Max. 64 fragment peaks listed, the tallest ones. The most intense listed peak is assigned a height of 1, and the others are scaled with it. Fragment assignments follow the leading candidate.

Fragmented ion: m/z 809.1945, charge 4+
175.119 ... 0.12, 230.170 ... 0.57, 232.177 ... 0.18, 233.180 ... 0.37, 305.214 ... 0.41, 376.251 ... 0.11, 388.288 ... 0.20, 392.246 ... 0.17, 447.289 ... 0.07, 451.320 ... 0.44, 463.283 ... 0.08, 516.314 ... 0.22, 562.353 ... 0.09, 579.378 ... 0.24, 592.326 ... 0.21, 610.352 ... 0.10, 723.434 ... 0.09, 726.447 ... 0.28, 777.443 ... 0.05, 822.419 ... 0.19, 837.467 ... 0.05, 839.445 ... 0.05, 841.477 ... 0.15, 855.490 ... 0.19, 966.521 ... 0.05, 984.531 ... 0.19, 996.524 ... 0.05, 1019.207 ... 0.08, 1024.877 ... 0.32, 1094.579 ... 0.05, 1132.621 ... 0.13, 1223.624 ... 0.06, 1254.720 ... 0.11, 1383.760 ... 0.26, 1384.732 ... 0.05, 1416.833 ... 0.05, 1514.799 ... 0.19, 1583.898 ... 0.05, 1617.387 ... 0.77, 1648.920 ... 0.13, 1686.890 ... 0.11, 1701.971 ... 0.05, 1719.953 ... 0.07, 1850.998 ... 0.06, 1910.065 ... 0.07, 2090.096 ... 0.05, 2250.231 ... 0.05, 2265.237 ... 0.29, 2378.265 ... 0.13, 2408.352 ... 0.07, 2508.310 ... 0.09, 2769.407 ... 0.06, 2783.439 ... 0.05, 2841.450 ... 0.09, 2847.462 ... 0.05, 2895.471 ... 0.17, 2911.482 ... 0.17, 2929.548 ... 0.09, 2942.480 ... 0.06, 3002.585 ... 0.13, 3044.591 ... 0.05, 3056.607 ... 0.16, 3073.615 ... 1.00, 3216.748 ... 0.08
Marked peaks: 305.214 intact tag, 392.246 b1, 451.320 y1, 463.283 b2, 562.353 y2-NH3, 579.378 y2, 592.326 b3, 726.447 y3, 822.419 b5, 855.490 y4, 966.521 y5-H2O, 984.531 y5, 1254.720 b6, 1383.760 b7, 1416.833 y6, 1514.799 b8, 1617.387 precursor^2, 1648.920 y8, 1686.890 b10, 1719.953 y9, 1850.998 y10, 2250.231 b12, 2508.310 b14, 2783.439 b16
Top hit: [TMTpro]-SAETEK[TMTpro]EMATMK[TMTpro]EEFQK[TMTpro] (confident)
Formula: C116[13C]28H237N25[15N]8O44S2
Calculated monoisotopic mass: 3232.7466 Da
Mass error: +0.7 ppm
Matched intensity: 43%
Bond coverage: 15 of 16
Order not shown by the fragments: T4-E5

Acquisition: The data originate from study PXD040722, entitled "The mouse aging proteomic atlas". Source organism: Mus musculus. Experimental condition: strain: C57BL/6J; genotype: wild type; mixed in run: ages 6, 15, 24 and 30 months. Proteins were digested with trypsin. The data come from Orbitrap Fusion Lumos.